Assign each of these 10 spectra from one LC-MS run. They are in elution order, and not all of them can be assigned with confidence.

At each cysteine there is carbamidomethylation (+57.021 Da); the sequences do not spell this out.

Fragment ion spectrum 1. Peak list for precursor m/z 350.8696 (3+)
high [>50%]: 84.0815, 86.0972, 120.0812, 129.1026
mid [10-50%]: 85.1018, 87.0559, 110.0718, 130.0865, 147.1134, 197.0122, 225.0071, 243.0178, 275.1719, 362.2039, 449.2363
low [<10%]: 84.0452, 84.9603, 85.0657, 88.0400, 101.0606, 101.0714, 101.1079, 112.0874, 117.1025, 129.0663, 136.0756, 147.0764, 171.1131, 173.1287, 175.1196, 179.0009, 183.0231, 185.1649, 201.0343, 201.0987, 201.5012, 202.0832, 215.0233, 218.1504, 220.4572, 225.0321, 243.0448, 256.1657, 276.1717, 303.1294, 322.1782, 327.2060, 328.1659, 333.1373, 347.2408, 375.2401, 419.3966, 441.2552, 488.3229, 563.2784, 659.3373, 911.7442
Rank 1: FKVLNSSGAK
Estimated probability: 99%
Matched intensity: 67%
Bonds covered: 8 of 9
Species: Leishmania tarentolae
Fragment annotation:
ion	m/z
immonium K-NH3	84.0815
immonium L/I	86.0972
immonium N	87.0559
internal GA-CO	101.0714
immonium K	101.1079
immonium F	120.0812
internal GA	129.0663
y1-H2O	129.1026
y1-NH3	130.0865
y1	147.1134
internal NS	202.0832
y2	218.1504
y3	275.1719
b2	276.1717
internal SSGA	303.1294
internal VLN	327.2060
a3	347.2408
y4	362.2039
b3	375.2401
y5	449.2363
b4	488.3229
y6	563.2784
y7-NH3	659.3373

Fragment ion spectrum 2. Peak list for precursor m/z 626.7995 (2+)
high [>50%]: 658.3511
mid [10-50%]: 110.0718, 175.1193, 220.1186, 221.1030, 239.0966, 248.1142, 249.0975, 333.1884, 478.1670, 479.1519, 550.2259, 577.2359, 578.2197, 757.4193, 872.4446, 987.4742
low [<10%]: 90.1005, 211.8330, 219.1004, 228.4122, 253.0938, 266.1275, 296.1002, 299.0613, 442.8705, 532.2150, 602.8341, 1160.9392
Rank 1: QHDDVPLDSAR
Estimated probability: 99%
Matched intensity: 75%
Bonds covered: 6 of 10
Species: Leishmania tarentolae
Fragment annotation:
ion	m/z
immonium H	110.0718
y1	175.1193
b2-H2O	248.1142
b2-NH3	249.0975
internal HD	253.0938
b2	266.1275
y3	333.1884
b4-H2O	478.1670
b4-NH3	479.1519
b5-H2O	577.2359
b5-NH3	578.2197
y6	658.3511
y7	757.4193
y8	872.4446
y9	987.4742

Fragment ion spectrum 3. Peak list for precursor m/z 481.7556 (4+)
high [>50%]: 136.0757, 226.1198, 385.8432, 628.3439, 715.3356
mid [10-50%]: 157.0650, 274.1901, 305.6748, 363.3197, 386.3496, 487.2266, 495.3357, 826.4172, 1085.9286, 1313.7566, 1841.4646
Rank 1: RQSDLDERAPKPQEVR
Estimated probability: 90%
Matched intensity: 37%
Bonds covered: 4 of 15
Species: Leishmania tarentolae
Fragment annotation:
ion	m/z
y2	274.1901
y5-H2O^2	305.6748
b4	487.2266
y5	628.3439
b6	715.3356

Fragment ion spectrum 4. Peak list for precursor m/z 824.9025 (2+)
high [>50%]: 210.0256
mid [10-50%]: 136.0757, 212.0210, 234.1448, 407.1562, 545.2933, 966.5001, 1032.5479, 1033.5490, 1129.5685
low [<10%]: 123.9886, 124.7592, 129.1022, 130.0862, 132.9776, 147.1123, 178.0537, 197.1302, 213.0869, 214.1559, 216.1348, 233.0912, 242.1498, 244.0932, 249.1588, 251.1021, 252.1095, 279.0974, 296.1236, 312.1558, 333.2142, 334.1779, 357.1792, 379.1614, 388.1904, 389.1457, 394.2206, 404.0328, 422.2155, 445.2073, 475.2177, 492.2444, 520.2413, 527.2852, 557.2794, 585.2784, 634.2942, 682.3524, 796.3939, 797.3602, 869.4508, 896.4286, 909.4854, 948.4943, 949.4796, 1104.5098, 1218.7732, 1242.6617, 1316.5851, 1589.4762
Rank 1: YDQLYGINHPDVSK
Estimated probability: 99%
Matched intensity: 52%
Bonds covered: 11 of 13
Species: Leishmania tarentolae
Fragment annotation:
ion	m/z
y1-H2O	129.1022
y1-NH3	130.0862
immonium Y	136.0757
y1	147.1123
internal PD	213.0869
internal QL-CO	214.1559
y2-H2O	216.1348
y2	234.1448
internal QL	242.1498
internal DQ	244.0932
a2	251.1021
internal NH	252.1095
b2	279.0974
internal PDV	312.1558
y3	333.2142
internal LYG	334.1779
internal DQL	357.1792
a3	379.1614
b3-H2O	389.1457
b3	407.1562
internal GINH	422.2155
a4	492.2444
b4	520.2413
y5-H2O	527.2852
y5	545.2933
y6	682.3524
y7	796.3939
y8	909.4854
y9-H2O	948.4943
y9-NH3	949.4796
y9	966.5001
b9	1104.5098
y10	1129.5685
b11	1316.5851

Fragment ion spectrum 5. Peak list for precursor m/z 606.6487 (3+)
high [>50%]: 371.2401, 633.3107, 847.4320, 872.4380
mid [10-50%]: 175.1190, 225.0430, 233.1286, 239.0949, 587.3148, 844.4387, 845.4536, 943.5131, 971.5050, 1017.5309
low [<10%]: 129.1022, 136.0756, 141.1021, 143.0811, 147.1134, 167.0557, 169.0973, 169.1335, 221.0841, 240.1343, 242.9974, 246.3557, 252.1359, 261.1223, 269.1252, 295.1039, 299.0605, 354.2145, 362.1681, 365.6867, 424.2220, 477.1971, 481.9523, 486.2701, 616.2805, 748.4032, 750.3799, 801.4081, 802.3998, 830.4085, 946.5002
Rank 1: GRAYANPAAVPYTDPVR
Estimated probability: 99%
Matched intensity: 84%
Bonds covered: 10 of 16
Species: Leishmania tarentolae
Fragment annotation:
ion	m/z
immonium Y	136.0756
internal PA-CO	141.1021
internal AA	143.0811
internal PA	169.0973
y1	175.1190
internal PY-CO	233.1286
internal PAA	240.1343
internal PY	261.1223
y3-NH3	354.2145
b7^2	365.6867
y3	371.2401
y7^2	424.2220
internal PYTD	477.1971
y4	486.2701
y5	587.3148
b6-NH3	616.2805
b6	633.3107
y6	750.3799
b8	801.4081
y7-NH3	830.4085
a9	844.4387
y7	847.4320
b9	872.4380
a10	943.5131
y8	946.5002
b10	971.5050
y9	1017.5309

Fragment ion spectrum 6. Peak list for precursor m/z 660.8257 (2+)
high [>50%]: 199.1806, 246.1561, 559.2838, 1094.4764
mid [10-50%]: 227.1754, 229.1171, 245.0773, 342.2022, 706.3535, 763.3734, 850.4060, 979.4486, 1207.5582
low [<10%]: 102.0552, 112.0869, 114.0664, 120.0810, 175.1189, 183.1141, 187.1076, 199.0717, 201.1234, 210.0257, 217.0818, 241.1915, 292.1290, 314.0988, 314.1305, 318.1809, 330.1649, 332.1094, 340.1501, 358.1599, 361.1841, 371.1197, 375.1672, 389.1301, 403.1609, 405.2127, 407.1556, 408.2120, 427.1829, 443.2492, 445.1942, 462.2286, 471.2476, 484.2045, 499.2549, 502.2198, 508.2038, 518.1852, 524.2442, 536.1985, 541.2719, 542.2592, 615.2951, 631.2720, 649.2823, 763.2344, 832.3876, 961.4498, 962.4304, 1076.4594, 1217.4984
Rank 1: ILDESGFPTDAR
Estimated probability: 99%
Matched intensity: 92%
Bonds covered: 11 of 11
Species: Leishmania tarentolae
Fragment annotation:
ion	m/z
immonium E	102.0552
immonium R-NH3	112.0869
immonium F	120.0810
y1	175.1189
internal ES-H2O	199.0717
a2	199.1806
internal LD-CO	201.1234
internal ES	217.0818
b2	227.1754
internal LD	229.1171
internal DE	245.0773
y2	246.1561
internal SGF	292.1290
internal DES-H2O	314.0988
internal DES	332.1094
internal LDE-H2O	340.1501
b3	342.2022
internal LDE	358.1599
y3	361.1841
internal DESG	389.1301
a4	443.2492
internal LDES	445.1942
y4	462.2286
b4	471.2476
y5-H2O	541.2719
y5-NH3	542.2592
y5	559.2838
b6	615.2951
y6	706.3535
y7	763.3734
y8-H2O	832.3876
y8	850.4060
y9-NH3	962.4304
y9	979.4486
y10-H2O	1076.4594
y10	1094.4764
y11	1207.5582

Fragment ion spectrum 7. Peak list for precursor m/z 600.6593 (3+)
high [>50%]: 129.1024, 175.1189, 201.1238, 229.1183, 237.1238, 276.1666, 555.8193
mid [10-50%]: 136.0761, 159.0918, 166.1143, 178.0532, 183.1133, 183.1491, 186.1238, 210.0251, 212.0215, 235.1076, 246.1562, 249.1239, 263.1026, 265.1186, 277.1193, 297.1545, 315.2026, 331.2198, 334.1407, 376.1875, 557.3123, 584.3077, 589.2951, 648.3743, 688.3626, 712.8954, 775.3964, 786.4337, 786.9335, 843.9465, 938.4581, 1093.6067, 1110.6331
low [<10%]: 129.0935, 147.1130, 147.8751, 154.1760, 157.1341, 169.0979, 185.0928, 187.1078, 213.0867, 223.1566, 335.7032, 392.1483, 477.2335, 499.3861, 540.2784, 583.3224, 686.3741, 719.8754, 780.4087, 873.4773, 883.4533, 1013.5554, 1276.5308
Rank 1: LDFEGKPLTELPERR
Estimated probability: 99%
Matched intensity: 38%
Bonds covered: 9 of 14
Species: Leishmania tarentolae
Fragment annotation:
ion	m/z
y2^2	166.1143
y1	175.1189
a2	201.1238
b2	229.1183
y2	331.2198
internal FEG	334.1407
y5^2	335.7032
b3	376.1875
internal DFE	392.1483
y9^2	555.8193
y4	557.3123
y11^2	648.3743
y12^2	712.8954
y13^2	786.4337
y13^2 M+1	786.9335
y14^2	843.9465
b8-NH3	883.4533
y9-NH3	1093.6067
y9	1110.6331

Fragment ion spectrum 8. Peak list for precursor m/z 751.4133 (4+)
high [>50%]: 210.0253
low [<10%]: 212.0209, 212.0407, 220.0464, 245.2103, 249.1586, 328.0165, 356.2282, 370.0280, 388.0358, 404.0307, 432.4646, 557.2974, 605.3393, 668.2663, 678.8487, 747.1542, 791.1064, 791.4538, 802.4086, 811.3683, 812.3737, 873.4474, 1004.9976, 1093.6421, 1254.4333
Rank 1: RSSTAEGIAPSARPFPQRPLVNLPGVER
Estimated probability: 60%
Fragment annotation:
ion	m/z
precursor-NH3^4	747.1542
b8	802.4086
b9	873.4474
y10	1093.6421

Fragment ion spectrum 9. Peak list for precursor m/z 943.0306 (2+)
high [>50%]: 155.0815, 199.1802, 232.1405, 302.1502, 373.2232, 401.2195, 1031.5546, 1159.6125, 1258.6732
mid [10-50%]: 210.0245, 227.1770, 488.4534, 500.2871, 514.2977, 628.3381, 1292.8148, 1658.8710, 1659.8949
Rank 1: IIPGFVVQGGDILTKDGR
Estimated probability: 90%
Matched intensity: 78%
Bonds covered: 5 of 17
Species: Leishmania tarentolae
Fragment annotation:
ion	m/z
internal PG	155.0815
a2	199.1802
b2	227.1770
y2	232.1405
internal PGF	302.1502
internal PGFV	401.2195
internal PGFVV	500.2871
y10	1031.5546
y11	1159.6125
y12	1258.6732
y16	1658.8710

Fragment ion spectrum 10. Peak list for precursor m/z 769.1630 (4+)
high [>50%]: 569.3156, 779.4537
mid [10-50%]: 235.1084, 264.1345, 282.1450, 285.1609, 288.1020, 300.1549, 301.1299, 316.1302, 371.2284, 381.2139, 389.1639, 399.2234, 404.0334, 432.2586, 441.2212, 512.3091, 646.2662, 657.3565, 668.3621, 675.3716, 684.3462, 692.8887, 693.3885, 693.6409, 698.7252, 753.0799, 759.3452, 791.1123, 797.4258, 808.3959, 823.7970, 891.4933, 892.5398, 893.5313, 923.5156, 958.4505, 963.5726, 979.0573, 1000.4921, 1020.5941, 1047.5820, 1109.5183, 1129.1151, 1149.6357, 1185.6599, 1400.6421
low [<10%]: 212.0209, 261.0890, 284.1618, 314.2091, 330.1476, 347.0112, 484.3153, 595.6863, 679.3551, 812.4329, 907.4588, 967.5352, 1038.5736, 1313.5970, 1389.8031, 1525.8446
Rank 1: SSMPTTVLYHGDQLGPRPLIILDHSVAR
Estimated probability: 90%
Matched intensity: 47%
Bonds covered: 12 of 27
Species: Leishmania tarentolae
Fragment annotation:
ion	m/z
internal PTT-H2O	282.1450
y5^2	285.1609
b3-H2O	288.1020
internal PTT	300.1549
internal TVL	314.2091
internal MPT	330.1476
y7^2	399.2234
y4	432.2586
y9^2	512.3091
y5	569.3156
y16^3	595.6863
internal PTTVLY	675.3716
y6	684.3462
y25^4	692.8887
y19^3	698.7252
y20^3	753.0799
y7	797.4258
y22^3	823.7970
y25^3	923.5156
y18^2	979.0573
y19-H2O^2	1038.5736
y19^2	1047.5820
y20^2	1129.1151
y21^2	1185.6599

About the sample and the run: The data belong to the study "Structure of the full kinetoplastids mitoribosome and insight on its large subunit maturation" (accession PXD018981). Species in the dataset: Leishmania tarentolae and Trypanosoma cruzi cruzi. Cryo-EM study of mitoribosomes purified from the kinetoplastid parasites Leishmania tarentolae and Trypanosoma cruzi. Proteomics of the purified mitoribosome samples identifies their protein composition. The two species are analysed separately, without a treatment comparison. Cleavage enzyme: trypsin. The instrument in this experiment was Q Exactive.